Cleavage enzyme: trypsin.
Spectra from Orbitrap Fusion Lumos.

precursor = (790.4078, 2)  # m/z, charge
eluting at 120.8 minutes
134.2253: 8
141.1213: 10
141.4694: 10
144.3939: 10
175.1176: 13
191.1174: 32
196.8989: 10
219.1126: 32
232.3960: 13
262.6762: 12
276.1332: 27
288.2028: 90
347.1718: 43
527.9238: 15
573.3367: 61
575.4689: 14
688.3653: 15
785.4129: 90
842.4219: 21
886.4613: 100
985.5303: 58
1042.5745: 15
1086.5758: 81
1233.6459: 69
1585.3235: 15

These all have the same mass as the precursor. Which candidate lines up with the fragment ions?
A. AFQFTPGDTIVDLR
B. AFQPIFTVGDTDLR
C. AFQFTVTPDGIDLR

Option C, AFQFTVTPDGIDLR. The b and y ions that match come to 7 for A, 5 for B and 11 for C.

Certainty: high, 99%
Labelled peaks: y1 (175.1176), a2 (191.1174), b2 (219.1126), int(FQ) (276.1332), y2 (288.2028), b3 (347.1718), y5 (573.3367), y6 (688.3653), y7 (785.4129), y8 (886.4613), y9 (985.5303), y10 (1086.5758), y11 (1233.6459)